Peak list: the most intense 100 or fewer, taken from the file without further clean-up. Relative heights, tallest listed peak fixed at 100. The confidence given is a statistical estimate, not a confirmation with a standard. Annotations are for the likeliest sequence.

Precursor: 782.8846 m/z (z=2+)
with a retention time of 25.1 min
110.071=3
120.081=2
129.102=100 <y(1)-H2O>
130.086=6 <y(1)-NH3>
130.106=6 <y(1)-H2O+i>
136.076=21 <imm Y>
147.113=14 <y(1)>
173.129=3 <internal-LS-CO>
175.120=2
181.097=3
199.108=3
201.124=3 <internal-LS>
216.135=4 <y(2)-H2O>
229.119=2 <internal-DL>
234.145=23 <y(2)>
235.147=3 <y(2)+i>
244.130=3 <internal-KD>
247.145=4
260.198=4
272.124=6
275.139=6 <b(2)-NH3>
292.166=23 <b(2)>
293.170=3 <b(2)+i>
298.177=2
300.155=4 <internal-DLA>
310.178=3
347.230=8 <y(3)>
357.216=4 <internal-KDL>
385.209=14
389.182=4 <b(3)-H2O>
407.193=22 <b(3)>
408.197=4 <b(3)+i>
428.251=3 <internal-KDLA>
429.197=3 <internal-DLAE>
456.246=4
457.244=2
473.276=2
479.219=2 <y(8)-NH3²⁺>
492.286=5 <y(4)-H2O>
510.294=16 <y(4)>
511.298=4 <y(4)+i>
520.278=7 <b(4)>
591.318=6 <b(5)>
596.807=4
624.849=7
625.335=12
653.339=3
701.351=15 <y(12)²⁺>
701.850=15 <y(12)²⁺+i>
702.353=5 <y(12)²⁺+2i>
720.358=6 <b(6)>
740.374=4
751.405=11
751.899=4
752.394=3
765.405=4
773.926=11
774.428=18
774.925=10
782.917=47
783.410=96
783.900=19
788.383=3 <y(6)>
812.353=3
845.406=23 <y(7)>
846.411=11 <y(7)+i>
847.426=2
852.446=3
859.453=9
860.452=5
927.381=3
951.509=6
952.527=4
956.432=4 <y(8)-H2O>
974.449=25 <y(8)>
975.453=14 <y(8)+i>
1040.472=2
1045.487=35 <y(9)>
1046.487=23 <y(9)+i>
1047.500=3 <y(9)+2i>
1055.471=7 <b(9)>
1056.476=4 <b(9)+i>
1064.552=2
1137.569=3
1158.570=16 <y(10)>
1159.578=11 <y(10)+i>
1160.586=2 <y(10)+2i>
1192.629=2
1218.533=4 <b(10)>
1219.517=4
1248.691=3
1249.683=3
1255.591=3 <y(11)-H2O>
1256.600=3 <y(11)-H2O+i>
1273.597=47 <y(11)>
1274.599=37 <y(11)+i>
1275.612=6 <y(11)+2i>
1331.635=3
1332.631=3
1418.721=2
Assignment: YKDLAEGYDYLSK
Conf.: 99%
PTMs: none | Theoretical neutral mass: 1563.7457 Da | Precursor mass error: +5.7 ppm | Matched intensity: 63% | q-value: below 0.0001 | Protein: Replication factor C large subunit (rfcL, Q6M0E9) | Protein positions: 273-285 | Precursor neutral mass: 1563.755 Da

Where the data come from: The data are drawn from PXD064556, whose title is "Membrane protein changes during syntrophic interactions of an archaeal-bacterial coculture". The study covers Nitratidesulfovibrio vulgaris str. Hildenborough and Methanococcus maripaludis S2. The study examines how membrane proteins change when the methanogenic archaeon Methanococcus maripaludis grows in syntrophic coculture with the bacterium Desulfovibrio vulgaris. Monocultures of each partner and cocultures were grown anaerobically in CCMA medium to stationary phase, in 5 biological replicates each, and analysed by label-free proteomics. Stationary-phase cells pelleted, washed, sonicated in Tris; 100 µg protein reduced, alkylated and trypsin-digested by protein aggregation capture; peptides analysed by EASY nanoLC1000 with Orbitrap Exploris 480 MS/MS, label-free. Sample conditions: treatment: monoculture; material: whole cells; medium: CCMA medium, anaerobic, 37 °C; time: stationary phase. The digestion used trypsin. These are HCD spectra acquired on Orbitrap Exploris 480.